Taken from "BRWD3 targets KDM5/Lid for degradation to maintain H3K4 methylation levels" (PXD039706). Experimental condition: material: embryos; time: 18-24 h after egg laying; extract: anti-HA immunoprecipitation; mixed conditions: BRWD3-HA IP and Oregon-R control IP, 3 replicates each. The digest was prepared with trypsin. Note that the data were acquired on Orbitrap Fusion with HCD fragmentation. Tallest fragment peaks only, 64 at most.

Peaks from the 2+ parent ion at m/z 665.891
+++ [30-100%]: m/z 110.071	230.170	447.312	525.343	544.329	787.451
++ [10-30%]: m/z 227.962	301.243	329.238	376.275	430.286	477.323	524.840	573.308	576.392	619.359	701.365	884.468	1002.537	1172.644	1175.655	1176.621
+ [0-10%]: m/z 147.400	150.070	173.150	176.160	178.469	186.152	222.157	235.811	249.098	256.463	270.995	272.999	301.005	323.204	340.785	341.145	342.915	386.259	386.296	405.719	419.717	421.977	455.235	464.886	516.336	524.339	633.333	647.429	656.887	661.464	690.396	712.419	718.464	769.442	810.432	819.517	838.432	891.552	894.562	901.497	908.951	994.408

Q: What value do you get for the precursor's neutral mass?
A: 1329.767 Da = 2 × (m/z − 1.00728).

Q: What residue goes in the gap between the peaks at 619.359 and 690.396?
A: The difference is 71.037, which corresponds to alanine (A), residue mass 71.037.

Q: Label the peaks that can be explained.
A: tag ion at 230.170; y2 at 447.312; y6 at 787.451; b3 at 544.329; a1 at 301.243; b1 at 329.238; b7 at 884.468; y1 at 376.275; y8 at 1002.537; y4 at 619.359; b2 at 430.286; prec-18^2+ at 656.887; a3 at 516.336; y7 at 901.497; y5 at 690.396; b5 at 712.419; internal PAGD at 341.145; b6 at 769.442

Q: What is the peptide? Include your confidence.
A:
1) (+229.16)-VTNPAGDAK(+229.16) (secure, 99%)